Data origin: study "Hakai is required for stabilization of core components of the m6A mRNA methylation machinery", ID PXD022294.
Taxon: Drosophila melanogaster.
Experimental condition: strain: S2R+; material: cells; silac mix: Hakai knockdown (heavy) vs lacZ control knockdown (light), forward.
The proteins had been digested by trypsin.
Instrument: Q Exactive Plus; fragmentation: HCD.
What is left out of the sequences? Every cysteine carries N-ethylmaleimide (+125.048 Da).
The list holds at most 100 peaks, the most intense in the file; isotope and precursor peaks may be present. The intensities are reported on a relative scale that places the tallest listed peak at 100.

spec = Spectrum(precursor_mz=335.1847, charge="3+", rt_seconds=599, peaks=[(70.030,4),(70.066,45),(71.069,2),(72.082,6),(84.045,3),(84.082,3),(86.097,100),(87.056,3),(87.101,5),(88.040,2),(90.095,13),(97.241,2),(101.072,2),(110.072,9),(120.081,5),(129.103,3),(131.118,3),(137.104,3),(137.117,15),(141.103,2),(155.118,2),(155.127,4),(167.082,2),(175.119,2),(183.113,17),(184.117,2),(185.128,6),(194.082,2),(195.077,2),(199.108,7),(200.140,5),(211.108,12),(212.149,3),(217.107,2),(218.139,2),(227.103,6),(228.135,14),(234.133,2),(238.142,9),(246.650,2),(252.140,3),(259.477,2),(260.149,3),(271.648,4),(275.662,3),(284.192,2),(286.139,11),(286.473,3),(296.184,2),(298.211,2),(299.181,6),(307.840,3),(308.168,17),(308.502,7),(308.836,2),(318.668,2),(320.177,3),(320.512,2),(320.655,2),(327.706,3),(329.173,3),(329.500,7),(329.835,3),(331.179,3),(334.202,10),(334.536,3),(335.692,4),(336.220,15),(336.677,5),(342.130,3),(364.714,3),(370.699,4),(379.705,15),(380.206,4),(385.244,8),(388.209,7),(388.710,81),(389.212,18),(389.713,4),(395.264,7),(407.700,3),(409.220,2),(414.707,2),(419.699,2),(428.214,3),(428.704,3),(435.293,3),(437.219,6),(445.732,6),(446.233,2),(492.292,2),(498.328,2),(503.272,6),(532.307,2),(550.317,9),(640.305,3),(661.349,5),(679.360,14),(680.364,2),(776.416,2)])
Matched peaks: P immonium 70.066, P immonium isotope 71.069, E-H2O immonium 84.045, L/I immonium 86.097, N immonium 87.056, L/I immonium isotope 87.101, D immonium 88.040, y1-H2O 137.117, y1 155.127, internal-PE-CO 199.108, a2 200.140, b2-NH3 211.108, y2 212.149, internal-PE 227.103, b2 228.135, y7³⁺ 259.477, y5²⁺ 275.662, y3 299.181, y6-H2O²⁺ 331.179, internal-PED 342.130, y7-H2O²⁺ 379.705, y7-H2O²⁺ isotope 380.206, y7²⁺ 388.710, y7²⁺ isotope 389.212, y7²⁺ 2nd isotope 389.713, y4 435.293, y8-NH3²⁺ 437.219, y8²⁺ 445.732, y8²⁺ isotope 446.233, y5-H2O 532.307, y5 550.317, y6-H2O 661.349, y6 679.360, y6 isotope 680.364, y7 776.416
Interpretation: LNPEDK(+8)SGK(+8) (prob. 99%)
Mods: a heavy SILAC label on K6 and a heavy SILAC label on K9 | Elemental formula: C29[13C]12H70N8[15N]4O16 | Calculated mass: 1002.5317 Da | Error: +0.6 ppm | Matched intensity: 60% | Cleavages seen: 8 of 8 | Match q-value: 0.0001 | From protein: T-complex protein 1 subunit alpha (CCT1, P12613)